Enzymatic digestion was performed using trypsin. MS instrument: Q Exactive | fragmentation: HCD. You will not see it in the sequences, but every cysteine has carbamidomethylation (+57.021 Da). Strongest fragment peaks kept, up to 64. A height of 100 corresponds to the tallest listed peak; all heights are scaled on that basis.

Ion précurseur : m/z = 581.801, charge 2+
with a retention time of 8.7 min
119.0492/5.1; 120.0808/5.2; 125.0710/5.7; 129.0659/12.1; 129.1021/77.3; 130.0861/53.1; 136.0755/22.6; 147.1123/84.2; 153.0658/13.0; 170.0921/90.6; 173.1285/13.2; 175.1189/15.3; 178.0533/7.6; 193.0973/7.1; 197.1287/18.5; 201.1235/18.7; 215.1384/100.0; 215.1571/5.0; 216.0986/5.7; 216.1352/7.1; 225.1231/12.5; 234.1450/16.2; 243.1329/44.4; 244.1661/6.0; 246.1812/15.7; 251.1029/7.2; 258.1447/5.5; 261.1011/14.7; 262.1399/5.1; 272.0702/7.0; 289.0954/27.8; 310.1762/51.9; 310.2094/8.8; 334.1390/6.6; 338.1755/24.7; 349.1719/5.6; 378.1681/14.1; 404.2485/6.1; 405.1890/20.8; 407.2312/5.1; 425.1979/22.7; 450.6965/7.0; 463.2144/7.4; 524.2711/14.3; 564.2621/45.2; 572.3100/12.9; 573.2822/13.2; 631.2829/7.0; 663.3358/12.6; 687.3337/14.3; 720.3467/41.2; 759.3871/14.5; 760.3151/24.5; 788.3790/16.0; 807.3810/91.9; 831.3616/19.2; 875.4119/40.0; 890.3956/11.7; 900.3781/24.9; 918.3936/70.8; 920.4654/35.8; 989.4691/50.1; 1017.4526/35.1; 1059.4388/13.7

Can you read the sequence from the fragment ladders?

The precursor sits at m/z 581.801 with charge 2+, so the neutral mass is 1161.587 Da.

Reading the y ions from the C-terminus, with water plus a proton (19.018) as the start:
y1 147.1123: +128.0945 = K
y2 234.1450: +87.0327 = S
y3 349.1719: +115.0269 = D
y4 463.2144: +114.0425 = N
y5 564.2621: +101.0477 = T
y6 663.3358: +99.0737 = V
y7 720.3467: +57.0109 = G
y8 807.3810: +87.0343 = S
y9 920.4654: +113.0844 = L/I
From the last y ion to the intact peptide (MH+): 242.13 = possibly E + L/I, or K + N (order not shown)

Combined: {242.13}LSGVTNDSK. These steps give only the mass of each gap. I and L are not distinguished.

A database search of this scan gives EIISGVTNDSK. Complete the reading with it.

The gap of 242.13 is EI, calculated 242.127.
Total: 1161.588 Da calculated, 1161.587 Da from the precursor.

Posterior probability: 0.99
Assignments:
- 129.1021: y1-H2O
- 130.0861: y1-NH3
- 147.1123: y1
- 215.1384: a2
- 216.1352: y2-H2O
- 225.1231: b2-H2O
- 234.1450: y2
- 243.1329: b2
- 258.1447: internal ISG
- 349.1719: y3
- 463.2144: y4
- 564.2621: y5
- 573.2822: p-NH3 2+
- 663.3358: y6
- 720.3467: y7
- 807.3810: y8
- 920.4654: y9